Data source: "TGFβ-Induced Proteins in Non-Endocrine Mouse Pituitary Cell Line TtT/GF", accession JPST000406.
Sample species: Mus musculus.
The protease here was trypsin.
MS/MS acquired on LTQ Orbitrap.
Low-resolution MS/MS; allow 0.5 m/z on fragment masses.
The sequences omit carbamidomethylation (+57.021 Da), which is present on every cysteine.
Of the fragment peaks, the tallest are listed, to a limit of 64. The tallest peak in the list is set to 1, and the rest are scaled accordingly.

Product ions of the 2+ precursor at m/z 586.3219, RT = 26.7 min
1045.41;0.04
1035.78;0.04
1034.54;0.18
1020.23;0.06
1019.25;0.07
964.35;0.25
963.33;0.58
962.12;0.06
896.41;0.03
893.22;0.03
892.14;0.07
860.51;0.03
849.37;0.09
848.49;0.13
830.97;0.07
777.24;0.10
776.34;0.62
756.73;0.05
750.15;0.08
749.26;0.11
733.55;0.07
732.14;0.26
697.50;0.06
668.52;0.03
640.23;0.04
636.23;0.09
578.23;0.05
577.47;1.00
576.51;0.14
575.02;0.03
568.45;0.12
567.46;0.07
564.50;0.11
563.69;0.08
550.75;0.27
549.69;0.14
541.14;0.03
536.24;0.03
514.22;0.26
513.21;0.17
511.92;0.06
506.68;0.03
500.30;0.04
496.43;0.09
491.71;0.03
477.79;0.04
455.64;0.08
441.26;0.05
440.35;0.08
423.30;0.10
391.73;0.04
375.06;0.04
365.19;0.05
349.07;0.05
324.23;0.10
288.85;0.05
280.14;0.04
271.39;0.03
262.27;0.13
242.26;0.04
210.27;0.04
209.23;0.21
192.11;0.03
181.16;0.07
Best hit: HAACPVLVGNK[+6.0201] (confidence 99%)
Formula: C44[13C]6H84N16O14S
Share of listed intensity explained: 42%
Bond coverage: 6 of 10
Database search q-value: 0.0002
From protein: Prolyl 4-hydroxylase subunit alpha-1 (P4ha1, Q60715)
Species: Mus musculus
Neutral mass: 1170.629 Da
Assignments: 324.23 -> y(3), 423.30 -> y(4), 536.24 -> y(5), 963.33 -> y(9), 1034.54 -> y(10), 209.23 -> b(2), 280.14 -> b(3), 636.23 -> b(6), 749.26 -> b(7), 848.49 -> b(8), 262.27 -> b(3)-H2O, 181.16 -> a(2), 577.47 -> precursor-H2O 2+, 964.35 -> y(9) 13C